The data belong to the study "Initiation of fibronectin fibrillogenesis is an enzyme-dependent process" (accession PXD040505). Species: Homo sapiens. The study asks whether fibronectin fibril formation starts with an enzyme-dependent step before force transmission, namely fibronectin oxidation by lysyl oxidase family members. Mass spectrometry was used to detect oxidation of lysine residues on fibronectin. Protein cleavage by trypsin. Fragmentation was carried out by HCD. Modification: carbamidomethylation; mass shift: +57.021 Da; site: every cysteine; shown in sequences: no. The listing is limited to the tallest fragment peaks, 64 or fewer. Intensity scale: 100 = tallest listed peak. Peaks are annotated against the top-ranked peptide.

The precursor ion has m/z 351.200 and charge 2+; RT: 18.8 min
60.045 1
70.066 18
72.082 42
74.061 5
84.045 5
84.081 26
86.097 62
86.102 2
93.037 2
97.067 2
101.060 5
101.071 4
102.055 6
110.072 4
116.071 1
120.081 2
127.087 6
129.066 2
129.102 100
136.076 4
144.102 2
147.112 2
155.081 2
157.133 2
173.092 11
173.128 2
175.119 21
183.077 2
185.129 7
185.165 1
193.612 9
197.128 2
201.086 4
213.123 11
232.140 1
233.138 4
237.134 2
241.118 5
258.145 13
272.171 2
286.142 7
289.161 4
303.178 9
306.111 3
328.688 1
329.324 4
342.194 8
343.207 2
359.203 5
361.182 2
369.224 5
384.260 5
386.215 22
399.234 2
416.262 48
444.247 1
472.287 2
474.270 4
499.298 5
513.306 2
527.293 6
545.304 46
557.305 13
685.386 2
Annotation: 86.097 immonium L/I; 416.262 y4; 175.119 y1; 70.066 immonium P; 258.145 a3; 303.178 y3; 342.194 p-H2O 2+; 286.142 b3; 499.298 y5-H2O; 74.061 immonium T; 399.234 y4-NH3; 232.140 y2; 60.045 a1
Assignment: SPTLAGR
Match probability: 0.60
Other contenders: anything else - 0.40
Neutral mass: 700.385 Da